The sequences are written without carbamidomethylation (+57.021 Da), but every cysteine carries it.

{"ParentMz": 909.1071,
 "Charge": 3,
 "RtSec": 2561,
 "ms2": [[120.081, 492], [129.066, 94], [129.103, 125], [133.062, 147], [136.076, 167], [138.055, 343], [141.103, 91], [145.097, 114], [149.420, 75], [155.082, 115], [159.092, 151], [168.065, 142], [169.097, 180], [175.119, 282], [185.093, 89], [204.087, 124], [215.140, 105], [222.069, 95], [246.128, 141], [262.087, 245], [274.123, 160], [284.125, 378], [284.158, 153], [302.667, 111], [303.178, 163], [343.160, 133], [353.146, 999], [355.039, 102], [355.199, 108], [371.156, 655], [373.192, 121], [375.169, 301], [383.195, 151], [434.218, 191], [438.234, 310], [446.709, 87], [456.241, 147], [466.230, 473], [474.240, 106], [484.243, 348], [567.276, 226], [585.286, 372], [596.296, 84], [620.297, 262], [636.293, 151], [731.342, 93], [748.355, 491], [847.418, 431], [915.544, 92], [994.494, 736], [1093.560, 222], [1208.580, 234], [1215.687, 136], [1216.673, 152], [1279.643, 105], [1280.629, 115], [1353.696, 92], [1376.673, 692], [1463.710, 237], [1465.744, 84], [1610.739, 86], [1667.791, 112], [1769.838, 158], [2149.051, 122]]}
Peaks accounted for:
mz,ion
175.12,y_1 +R
303.18,y_2 +Q
434.22,y_3 +M
620.30,y_4 +W
748.36,y_5 +Q
847.42,y_6 +V
994.49,y_7 +F
1093.56,y_8 +V
1208.58,y_9 +D
1279.64,y_10 +A
1376.67,y_11 +P
1463.71,y_12 +S
1667.79,y_14 +GF
371.16,b_4
484.24,b_5 +I
585.29,b_6 +T
353.15,b_4-H2O
466.23,b_5-H2O
567.28,b_6-H2O
343.16,a_4
141.10,internal PA-CO
169.10,internal PA
185.09,internal SP
215.14,internal TI
246.13,internal CL-CO
262.09,internal TC
274.12,internal CL
284.13,internal PAD
373.19,internal CLV
375.17,internal ITC
383.20,internal PADV
474.24,internal TCLV
120.08,imm. F
159.09,imm. W
Proposed sequence: [-18.0106]-ESATITCLVTGFSPADVFVQWMQR
Match probability: 75%
Precursor neutral mass: 2724.299 Da

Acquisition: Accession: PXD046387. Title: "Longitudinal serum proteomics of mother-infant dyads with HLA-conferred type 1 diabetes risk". The sample is from Homo sapiens. Conditions of this sample: material: serum; clinical group: HLA-conferred type 1 diabetes risk; time: time of delivery. Digestion protease: trypsin. Instrument: Q Exactive HF, HCD.